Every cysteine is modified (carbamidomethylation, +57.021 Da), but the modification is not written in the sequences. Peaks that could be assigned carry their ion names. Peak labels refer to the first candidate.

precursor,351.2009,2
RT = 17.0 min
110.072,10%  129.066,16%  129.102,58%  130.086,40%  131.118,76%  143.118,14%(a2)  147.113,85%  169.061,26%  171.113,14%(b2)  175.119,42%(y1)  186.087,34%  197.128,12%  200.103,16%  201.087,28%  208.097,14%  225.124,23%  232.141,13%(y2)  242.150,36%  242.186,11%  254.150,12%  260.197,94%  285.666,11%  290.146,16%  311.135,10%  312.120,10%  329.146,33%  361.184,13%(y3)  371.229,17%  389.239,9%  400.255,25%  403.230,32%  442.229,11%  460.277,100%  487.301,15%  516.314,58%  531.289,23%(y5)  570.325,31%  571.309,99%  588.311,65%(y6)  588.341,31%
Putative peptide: LGGIEGR
Assignment confidence: probable
Other possibilities: none
PTMs: none
Elemental formula: C29H52N10O10
Monoisotopic mass: 700.3868 Da
Matched intensity: 14%
Bond coverage: 5 of 6
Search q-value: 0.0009
Order taken from the database: G3-I4

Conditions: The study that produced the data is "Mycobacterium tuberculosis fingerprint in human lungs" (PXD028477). Organisms in this study: Homo sapiens and Mycobacterium tuberculosis H37Rv. Experimental condition: material: exhaled breath condensate; extract: total protein, trypsin digest. Proteins were digested with trypsin. These spectra were measured on Q Exactive HF-X.